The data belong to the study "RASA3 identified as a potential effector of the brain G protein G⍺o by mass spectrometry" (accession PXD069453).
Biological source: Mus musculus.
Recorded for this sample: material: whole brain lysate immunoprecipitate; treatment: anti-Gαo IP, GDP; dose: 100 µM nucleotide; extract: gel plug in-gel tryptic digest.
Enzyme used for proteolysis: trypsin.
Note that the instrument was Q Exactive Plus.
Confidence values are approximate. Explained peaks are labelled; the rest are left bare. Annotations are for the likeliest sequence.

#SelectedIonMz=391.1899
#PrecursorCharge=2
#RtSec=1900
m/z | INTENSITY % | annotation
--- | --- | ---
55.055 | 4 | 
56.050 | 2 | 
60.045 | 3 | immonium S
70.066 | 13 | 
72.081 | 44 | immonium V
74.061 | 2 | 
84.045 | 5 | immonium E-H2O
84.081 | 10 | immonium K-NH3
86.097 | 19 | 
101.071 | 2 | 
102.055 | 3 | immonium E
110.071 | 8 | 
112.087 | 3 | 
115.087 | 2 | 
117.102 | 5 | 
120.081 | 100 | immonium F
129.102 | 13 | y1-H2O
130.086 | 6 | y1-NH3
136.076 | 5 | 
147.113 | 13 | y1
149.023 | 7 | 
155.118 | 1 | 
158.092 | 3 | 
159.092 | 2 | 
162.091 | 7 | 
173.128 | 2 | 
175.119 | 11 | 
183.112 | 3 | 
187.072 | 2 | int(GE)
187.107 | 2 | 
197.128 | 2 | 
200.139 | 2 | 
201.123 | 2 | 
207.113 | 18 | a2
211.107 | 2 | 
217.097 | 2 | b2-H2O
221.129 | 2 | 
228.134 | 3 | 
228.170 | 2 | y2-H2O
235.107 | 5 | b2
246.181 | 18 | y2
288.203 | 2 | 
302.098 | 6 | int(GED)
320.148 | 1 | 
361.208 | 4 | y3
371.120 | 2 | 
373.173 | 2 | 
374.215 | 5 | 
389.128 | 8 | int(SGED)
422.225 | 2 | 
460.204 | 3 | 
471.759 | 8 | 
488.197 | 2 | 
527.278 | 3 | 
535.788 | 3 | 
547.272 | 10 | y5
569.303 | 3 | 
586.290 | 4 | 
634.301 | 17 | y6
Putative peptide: FSGEDVK [near certain]
Mods: none
Calculated monoisotopic mass: 780.3654 Da
Intensity explained: 65%
Bonds covered: 5 of 6
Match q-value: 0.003
Source protein: Guanine nucleotide-binding protein G(o) subunit alpha (Gnao1, P18872)
Residues: 61-67
Species: Mus musculus